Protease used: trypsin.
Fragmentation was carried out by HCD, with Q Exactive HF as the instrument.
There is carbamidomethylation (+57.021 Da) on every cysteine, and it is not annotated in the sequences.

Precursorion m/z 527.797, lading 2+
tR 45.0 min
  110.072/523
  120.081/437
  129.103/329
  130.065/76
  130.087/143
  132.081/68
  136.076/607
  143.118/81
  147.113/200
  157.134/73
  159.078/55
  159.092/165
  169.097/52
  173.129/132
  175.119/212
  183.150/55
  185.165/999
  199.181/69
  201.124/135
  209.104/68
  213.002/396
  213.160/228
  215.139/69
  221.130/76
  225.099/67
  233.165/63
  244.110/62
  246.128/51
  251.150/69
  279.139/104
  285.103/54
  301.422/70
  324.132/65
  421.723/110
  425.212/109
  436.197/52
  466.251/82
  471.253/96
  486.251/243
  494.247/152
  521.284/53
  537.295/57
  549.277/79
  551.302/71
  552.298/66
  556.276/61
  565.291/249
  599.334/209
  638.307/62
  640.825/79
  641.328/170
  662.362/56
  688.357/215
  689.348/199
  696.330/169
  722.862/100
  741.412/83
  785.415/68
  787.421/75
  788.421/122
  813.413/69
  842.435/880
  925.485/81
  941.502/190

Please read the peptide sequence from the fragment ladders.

The precursor sits at m/z 527.797 with charge 2+, so the neutral mass is 1053.579 Da.

y series | from C-terminus | start H2O + H+ (19.018):
y1 147.113: +128.095 = K
y 486.251: +339.138 = a gap of unknown composition
y 599.334: +113.083 = L/I
y 785.415: +186.081 = W
y 842.435: +57.020 = G
y 941.502: +99.067 = V
Whole peptide (MH+) minus the last y ion: 113.08 = L/I

That gives LVGWL[339.138 Da]K; these steps do not settle the rest. Mass does not tell L from I, so L stands for either.

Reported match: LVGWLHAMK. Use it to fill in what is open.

HAM weighs 339.137, for the gap of 339.138.
The whole peptide comes to 1053.579 Da, against 1053.579 measured.

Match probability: 99%
Assignments:
H immonium 110.072
y1-H2O 129.103
y1-NH3 130.087
y1 147.113
W immonium 159.092
a2 185.165
b2 213.160
y7(2+) 421.723
y8(2+) 471.253
y4 486.251
y5 599.334
y6 785.415
y7 842.435
y8 941.502
Probable second peptide in the scan: LPSHNIYGLGEHVHQTFR, charge 4, m/z 527.02; its peaks: y1 175.119, b5 549.277, b6 662.362, y5 688.357, y6 787.421